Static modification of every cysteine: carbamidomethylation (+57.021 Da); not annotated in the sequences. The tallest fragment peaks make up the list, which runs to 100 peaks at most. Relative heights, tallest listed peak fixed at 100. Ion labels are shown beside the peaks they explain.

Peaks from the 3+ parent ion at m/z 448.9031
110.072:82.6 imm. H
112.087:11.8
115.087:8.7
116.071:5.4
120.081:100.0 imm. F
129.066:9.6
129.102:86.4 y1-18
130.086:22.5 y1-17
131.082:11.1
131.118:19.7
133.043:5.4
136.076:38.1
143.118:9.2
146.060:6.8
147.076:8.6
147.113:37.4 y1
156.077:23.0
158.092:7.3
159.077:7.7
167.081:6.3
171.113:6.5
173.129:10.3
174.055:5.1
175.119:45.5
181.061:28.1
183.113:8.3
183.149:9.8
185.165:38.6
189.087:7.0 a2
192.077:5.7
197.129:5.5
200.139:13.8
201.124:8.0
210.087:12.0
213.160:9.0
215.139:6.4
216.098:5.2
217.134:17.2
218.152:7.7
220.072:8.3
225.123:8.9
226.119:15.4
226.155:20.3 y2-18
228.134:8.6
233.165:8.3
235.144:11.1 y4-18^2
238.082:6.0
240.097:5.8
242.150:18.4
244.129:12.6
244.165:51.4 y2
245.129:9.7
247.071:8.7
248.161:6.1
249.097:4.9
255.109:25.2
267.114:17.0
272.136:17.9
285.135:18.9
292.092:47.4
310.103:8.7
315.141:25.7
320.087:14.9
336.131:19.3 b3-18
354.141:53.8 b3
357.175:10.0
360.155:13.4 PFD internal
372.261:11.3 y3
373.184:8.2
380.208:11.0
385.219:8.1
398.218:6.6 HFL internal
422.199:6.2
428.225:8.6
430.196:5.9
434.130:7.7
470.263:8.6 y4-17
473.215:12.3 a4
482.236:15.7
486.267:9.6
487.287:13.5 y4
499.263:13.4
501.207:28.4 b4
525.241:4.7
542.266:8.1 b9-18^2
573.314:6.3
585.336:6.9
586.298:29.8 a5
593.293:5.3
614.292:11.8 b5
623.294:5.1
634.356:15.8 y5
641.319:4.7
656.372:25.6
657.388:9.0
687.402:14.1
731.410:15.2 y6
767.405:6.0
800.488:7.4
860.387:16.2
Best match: SEHFLPFDKPK
P(correct): 0.99
PTMs: none
Chemical formula: C64H93N15O17
Calculated mass: 1343.6874 Da
Error: +0.1 ppm
Matched intensity: 42%
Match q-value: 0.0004
Precursor neutral mass: 1343.687 Da
Residues the ladder does not order: S1-H3

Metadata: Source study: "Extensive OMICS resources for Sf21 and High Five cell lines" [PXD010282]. Species in the dataset: Spodoptera frugiperda and Trichoplusia ni. Conditions of this sample: strain: Sf21; material: cells; extract: tryptic peptides, high pH reversed-phase prefractionated; method: MaxQuant Andromeda peak list, HCD FTMS. Protein cleavage by trypsin. Note that fragments of known charge are reported as if singly charged.